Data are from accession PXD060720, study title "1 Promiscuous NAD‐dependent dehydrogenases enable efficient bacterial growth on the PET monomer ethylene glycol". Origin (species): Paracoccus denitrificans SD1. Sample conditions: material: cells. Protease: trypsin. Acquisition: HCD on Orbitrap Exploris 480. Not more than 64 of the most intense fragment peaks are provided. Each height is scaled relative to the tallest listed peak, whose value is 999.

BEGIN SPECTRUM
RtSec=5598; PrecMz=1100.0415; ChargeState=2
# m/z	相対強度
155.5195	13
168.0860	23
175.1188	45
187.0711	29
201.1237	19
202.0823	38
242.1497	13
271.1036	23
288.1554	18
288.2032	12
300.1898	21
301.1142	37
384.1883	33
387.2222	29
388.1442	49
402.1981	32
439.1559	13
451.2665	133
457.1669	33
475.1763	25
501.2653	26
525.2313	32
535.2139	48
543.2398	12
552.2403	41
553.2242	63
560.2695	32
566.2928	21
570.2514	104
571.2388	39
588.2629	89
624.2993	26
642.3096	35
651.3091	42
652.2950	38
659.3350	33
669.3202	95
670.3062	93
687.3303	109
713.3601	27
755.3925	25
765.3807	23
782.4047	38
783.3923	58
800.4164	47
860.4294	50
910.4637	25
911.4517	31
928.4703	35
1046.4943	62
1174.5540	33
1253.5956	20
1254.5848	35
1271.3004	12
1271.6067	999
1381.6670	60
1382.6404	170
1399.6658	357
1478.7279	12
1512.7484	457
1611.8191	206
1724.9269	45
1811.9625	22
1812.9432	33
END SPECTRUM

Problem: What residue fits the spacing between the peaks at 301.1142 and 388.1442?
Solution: Observed 87.0300, residue mass 87.0320, matched to serine (S).

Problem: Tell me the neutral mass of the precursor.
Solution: Take the m/z, subtract 1.00728, multiply what remains by 2, and you get 2198.068 Da.

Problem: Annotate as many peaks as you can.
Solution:
175.1188  y1 +R
288.2032  y2 +L
451.2665  y3 +Y
566.2928  y4 +D
713.3601  y5 +F
860.4294  y6 +F
1046.4943  y8 +GE
1174.5540  y9 +Q
1271.6067  y10 +P
1399.6658  y11 +Q
1512.7484  y12 +I
1611.8191  y13 +V
187.0711  b2 +GE
301.1142  b3 +N
388.1442  b4 +S
475.1763  b5 +S
588.2629  b6 +L
687.3303  b7 +V
800.4164  b8 +I
928.4703  b9 +Q
1253.5956  y10-H2O
1254.5848  y10-NH3
1382.6404  y11-NH3
457.1669  b5-H2O
570.2514  b6-H2O
571.2388  b6-NH3
669.3202  b7-H2O
670.3062  b7-NH3
782.4047  b8-H2O
783.3923  b8-NH3
910.4637  b9-H2O
911.4517  b9-NH3
560.2695  a6
659.3350  a7
201.1237  int. SL
202.0823  int. NS
242.1497  int. IQ
288.1554  int. SSL
300.1898  int. SLV
387.2222  int. SSLV
402.1981  int. NSSL

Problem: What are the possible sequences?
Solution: GENSSLVIQPQGEFFDYLR
Posterior probability: 99%

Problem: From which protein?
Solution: Protease FtsH subunit HflC (Pden_3671, A1B894), residues 268 to 286.

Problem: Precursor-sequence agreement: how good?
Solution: Calculated m/z 1100.0395 implies an error of +1.8 ppm.

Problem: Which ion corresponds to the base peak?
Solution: Ion: y10. m/z: 1271.6067. Corresponds to the last 10 residues (PQGEFFDYLR), charge 1+.

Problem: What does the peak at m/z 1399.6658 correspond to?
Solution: Assignment for m/z 1399.6658: y11, i.e. the last 11 residues (QPQGEFFDYLR), charge 1+.